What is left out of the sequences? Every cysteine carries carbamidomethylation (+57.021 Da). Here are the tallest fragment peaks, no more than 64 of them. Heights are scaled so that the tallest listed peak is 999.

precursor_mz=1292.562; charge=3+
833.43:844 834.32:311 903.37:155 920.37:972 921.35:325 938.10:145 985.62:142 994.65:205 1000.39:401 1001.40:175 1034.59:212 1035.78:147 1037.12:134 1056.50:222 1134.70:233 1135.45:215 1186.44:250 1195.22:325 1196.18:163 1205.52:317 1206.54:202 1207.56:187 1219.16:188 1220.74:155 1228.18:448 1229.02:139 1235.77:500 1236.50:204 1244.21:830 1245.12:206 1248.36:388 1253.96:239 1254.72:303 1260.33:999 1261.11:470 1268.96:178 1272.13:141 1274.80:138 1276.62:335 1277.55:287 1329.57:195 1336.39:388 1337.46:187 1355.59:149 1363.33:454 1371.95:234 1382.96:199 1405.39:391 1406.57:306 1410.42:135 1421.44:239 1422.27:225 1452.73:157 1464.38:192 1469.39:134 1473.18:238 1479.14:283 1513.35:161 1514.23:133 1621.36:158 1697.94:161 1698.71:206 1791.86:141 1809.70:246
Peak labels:
y7 833.43
y7 isotope 834.32
y8-NH3 903.37
y8 920.37
y8 isotope 921.35
y18 2+ 994.65
b12 1205.52
b12 isotope 1206.54
y22 2+ 1235.77
precursor-H3PO4 3+ 1260.33
b13 1276.62
b13 isotope 1277.55
y24 2+ 1336.39
y25 2+ or y26-H3PO4 2+ 1371.95
b14 1405.39
b14 isotope 1406.57
y26 2+ 1421.44
b29-H3PO4 2+ 1473.18
b29-H2O 2+ 1513.35
y31 2+ 1697.94
b34-H2O 2+ 1791.86
Peptide candidates:
1) APSPEPPTEEVAAETNST[+79.9663]PDDLEAQDALSPETTEEK, tentative
2) APSPEPPTEEVAAETNS[+79.9663]TPDDLEAQDALSPETTEEK, doubtful
3) APSPEPPTEEVAAETNSTPDDLEAQDALS[+79.9663]PETTEEK, doubtful
4) APSPEPPTEEVAAET[+79.9663]NSTPDDLEAQDALSPETTEEK, doubtful
The peaks do not settle the modification site.
Taxon: Mus musculus

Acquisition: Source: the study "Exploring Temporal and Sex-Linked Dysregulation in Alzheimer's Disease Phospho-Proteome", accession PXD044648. The sample is from Mus musculus. Sample details: material: hippocampus; time: 9 months of age; extract: TiO2-enriched phosphopeptides. Cleavage enzyme: trypsin. Mass spectrometer: LTQ Orbitrap Elite. Fragmentation method: CID. MS2 resolution: low (0.5 m/z tolerance).